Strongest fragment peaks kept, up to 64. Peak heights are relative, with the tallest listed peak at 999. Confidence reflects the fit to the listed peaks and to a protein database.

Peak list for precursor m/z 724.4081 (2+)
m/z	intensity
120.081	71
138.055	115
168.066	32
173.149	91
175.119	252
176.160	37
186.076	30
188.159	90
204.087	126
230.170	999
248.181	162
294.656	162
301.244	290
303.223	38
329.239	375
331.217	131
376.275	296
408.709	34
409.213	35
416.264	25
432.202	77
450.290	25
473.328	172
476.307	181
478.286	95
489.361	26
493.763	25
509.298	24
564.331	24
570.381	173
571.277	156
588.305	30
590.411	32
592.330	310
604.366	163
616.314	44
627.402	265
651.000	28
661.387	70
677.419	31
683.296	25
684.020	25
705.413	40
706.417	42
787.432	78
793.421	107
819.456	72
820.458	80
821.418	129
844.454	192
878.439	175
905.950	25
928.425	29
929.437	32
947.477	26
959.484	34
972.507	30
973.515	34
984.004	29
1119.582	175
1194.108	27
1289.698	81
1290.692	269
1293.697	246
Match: (+229.16)-VFQGC(+57.02)GPPK(+229.16)
Estimated probability: 99%
Other candidates: none
Elemental formula: C60[13C]8H108N14[15N]2O16S
Calculated mass: 1446.8059 Da
Error: -2.9 ppm
Matched intensity: 54%
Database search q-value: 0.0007
From protein: Glypican-4 (GPC4, O75487)
Position in protein: 337-345
Protein's organism: Homo sapiens
Fragment annotation: 376.275 y_1 | 473.328 y_2 | 570.381 y_3 | 627.402 y_4 | 787.432 y_5 | 844.454 y_6 | 972.507 y_7 | 1119.582 y_8 | 329.239 b_1 | 476.307 b_2 | 604.366 b_3 | 661.387 b_4 | 821.418 b_5 | 878.439 b_6 | 301.244 a_1 | 793.421 a_5 | 120.081 imm F | 230.170 cleaved tag | 973.515 y_7 M+1

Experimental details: The sample material stems from Homo sapiens. Experimental condition: material: lung tissue; clinical group: never-smoker lung adenocarcinoma without EGFR or ALK alteration; extract: tryptic peptides, high-pH reversed-phase fraction, global proteome; fraction: 17. The digestion used trypsin. Run on Q Exactive, fragmented with HCD.